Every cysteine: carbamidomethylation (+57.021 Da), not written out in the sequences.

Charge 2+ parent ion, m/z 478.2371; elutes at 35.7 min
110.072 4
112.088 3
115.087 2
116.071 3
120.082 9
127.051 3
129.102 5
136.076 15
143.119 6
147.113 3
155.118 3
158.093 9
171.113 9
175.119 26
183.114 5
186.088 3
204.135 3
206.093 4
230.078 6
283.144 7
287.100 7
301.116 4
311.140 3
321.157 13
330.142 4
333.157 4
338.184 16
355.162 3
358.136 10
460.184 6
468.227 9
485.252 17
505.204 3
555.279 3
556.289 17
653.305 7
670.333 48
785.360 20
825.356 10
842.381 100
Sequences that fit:
- IGDNAFYR - 0.99
Modified residues: none
Chemical formula: C43H62N12O13
Calculated monoisotopic mass: 954.4559 Da
Precursor error: +3.9 ppm
Intensity explained: 88%
Bonds covered: 7 of 7
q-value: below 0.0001
Measured neutral mass: 954.460 Da
Labelled peaks: imm R-NH3 (112.088); imm F (120.082); imm Y (136.076); a2 (143.119); y1-NH3 (158.093); b2 (171.113); y1 (175.119); internal NA (186.088); internal DN (230.078); internal FY-CO (283.144); internal GDN (287.100); internal DNA (301.116); internal FY (311.140); y2-NH3 (321.157); internal NAF (333.157); y2 (338.184); internal GDNA (358.136); y3-NH3 (468.227); y3 (485.252); y4 (556.289); y5-NH3 (653.305); y5 (670.333); y6 (785.360); y7-NH3 (825.356); y7 (842.381)

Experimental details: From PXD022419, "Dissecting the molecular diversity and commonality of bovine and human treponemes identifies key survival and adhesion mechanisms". Protease: trypsin. Which instrument? Q Exactive.